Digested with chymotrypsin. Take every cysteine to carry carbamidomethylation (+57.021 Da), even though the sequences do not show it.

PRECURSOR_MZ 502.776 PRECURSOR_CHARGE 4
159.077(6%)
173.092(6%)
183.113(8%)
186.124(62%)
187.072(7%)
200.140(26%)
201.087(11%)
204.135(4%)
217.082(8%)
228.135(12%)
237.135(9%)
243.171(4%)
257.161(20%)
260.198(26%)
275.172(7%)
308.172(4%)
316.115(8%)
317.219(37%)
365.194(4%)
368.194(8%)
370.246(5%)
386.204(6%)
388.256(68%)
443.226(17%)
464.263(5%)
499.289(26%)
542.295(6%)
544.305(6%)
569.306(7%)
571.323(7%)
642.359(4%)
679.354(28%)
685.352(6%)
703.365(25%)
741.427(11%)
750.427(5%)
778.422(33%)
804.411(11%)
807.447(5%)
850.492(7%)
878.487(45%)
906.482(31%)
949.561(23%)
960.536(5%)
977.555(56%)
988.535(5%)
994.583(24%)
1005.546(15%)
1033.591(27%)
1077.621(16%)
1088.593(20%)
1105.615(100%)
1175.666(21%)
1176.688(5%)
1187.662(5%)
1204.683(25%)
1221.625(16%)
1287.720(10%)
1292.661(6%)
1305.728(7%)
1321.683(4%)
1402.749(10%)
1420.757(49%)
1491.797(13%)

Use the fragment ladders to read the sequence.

Precursor at m/z 502.776 and 4+, hence neutral mass 2007.075 Da.

Here is the y series, read from the C-terminus and starting from water plus a proton (19.018):
y2 260.198: +241.180 = a gap consistent with K + L/I
y3 317.219: +57.021 = G
y4 388.256: +71.037 = A
y 703.365: +315.109 = a gap consistent with E + W
y 804.411: +101.046 = T
What remains between the final y ion and the whole peptide (MH+)? 1203.67 = residues left unassigned

The b-ion series, read from the N-terminus, with a start of 1.007 (one proton):
b2 200.140: +199.133 = a gap consistent with A + K
b3 257.161: +57.021 = G
b 443.226: +186.065 = a gap consistent with W, or A + D, or E + G
b 571.323: +128.097 = K
b 642.359: +71.036 = A
b 741.427: +99.068 = V
b 878.487: +137.060 = H
b 977.555: +99.068 = V
b 1105.615: +128.060 = Q
b 1204.683: +99.068 = V
b 1305.728: +101.045 = T
b 1420.757: +115.029 = D
b 1491.797: +71.040 = A

Given the precursor mass, the b ion at 1491.797 and the y ion at 388.256 break bonds that are 129.04 apart: E

From these steps alone: (199.133 Da)G(186.065 Da)KAVHVQVTDAEAG(241.180 Da).

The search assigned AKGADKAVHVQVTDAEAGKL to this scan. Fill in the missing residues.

199.133 = AK (calculated 199.132)
186.065 = AD (calculated 186.064)
241.180 = KL (calculated 241.179)
Calculated mass 2007.075 Da; observed 2007.075 Da.

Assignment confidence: firm
Assignments: 260.198 y2, 317.219 y3, 388.256 y4, 703.365 y7, 804.411 y8, 200.140 b2, 257.161 b3, 443.226 b5, 571.323 b6, 642.359 b7, 741.427 b8, 878.487 b9, 977.555 b10, 1105.615 b11, 1204.683 b12, 1305.728 b13, 1420.757 b14, 1491.797 b15, 243.171 y2-NH3, 370.246 y4-H2O, 499.289 y5-H2O, 685.352 y7-H2O, 183.113 b2-NH3, 960.536 b10-NH3, 1088.593 b11-NH3, 544.305 b11-H2O 2+, 1187.662 b12-NH3, 1287.720 b13-H2O, 1402.749 b14-H2O, 850.492 a9, 949.561 a10, 1077.621 a11, 1176.688 a12, 159.077 int. AD-CO, 173.092 int. AE-CO, 186.124 int. KG, 187.072 int. AD, 201.087 int. AE, 217.082 int. TD, 228.135 int. VQ, 237.135 int. VH, 308.172 int. AVH, 316.115 int. DAE, 365.194 int. HVQ, 386.204 int. ADKA, 464.263 int. VHVQ